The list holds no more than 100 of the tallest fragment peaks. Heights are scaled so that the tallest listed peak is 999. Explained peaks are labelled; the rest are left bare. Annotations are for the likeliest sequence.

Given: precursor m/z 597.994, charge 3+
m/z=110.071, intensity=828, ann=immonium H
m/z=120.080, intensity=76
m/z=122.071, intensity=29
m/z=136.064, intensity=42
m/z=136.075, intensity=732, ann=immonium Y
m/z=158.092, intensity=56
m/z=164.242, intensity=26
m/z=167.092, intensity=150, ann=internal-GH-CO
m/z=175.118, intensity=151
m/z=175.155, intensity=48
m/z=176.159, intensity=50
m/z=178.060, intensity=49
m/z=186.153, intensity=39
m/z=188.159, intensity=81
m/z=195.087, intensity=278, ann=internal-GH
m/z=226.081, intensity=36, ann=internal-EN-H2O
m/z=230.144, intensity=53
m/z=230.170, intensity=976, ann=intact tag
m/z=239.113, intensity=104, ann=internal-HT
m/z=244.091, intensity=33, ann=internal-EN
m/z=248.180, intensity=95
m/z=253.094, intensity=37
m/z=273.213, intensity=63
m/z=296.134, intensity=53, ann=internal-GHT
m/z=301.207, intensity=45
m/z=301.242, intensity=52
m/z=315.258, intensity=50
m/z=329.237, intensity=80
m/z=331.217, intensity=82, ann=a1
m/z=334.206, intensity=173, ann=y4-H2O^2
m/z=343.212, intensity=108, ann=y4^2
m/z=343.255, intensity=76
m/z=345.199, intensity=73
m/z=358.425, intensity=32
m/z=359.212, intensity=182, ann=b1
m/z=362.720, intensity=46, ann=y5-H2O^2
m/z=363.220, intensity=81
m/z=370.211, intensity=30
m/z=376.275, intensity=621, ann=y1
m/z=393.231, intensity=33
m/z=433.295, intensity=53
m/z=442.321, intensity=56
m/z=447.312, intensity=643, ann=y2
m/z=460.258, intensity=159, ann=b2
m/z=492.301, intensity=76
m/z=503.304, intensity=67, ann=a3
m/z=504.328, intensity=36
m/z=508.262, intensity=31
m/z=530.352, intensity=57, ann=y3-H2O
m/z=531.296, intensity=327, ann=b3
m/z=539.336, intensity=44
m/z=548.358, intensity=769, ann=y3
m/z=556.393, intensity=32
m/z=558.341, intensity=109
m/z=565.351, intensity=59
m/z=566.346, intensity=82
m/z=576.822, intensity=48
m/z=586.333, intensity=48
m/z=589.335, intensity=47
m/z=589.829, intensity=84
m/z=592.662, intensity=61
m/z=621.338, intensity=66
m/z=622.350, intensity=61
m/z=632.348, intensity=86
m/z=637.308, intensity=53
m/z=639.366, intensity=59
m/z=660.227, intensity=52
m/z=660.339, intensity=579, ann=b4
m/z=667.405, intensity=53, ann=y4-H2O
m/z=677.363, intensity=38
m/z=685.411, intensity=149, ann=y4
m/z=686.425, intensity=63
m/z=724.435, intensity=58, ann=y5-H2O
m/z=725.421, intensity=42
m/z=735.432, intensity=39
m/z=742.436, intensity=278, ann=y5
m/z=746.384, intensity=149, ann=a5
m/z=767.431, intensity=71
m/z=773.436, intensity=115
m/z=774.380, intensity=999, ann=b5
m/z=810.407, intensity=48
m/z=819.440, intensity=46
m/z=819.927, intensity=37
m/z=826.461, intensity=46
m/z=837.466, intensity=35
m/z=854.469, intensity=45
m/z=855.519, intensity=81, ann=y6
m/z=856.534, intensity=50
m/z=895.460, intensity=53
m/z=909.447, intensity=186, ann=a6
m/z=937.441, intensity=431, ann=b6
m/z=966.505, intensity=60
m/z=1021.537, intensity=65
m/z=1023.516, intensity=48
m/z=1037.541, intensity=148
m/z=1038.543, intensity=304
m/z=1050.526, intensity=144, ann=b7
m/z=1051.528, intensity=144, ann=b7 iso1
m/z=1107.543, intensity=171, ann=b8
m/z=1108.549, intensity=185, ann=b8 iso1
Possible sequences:
#1 [TMT6plex]-ETAENYLGHTAK[TMT6plex] | 0.99
Chemical formula: C73[13C]8H128N18[15N]2O25
Intensity explained: 71%
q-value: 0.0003
Precursor neutral mass: 1790.960 Da
Order not shown by the fragments: none

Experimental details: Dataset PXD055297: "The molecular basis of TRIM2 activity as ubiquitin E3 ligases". Organisms in this study: Homo sapiens and Mus musculus. Sample details: method: TMT isobaric labelling, high pH reversed-phase fractionation, nanoLC-MS/MS DDA; fraction: fraction 11. Digestion of the proteins employed trypsin. Fragmentation used: HCD.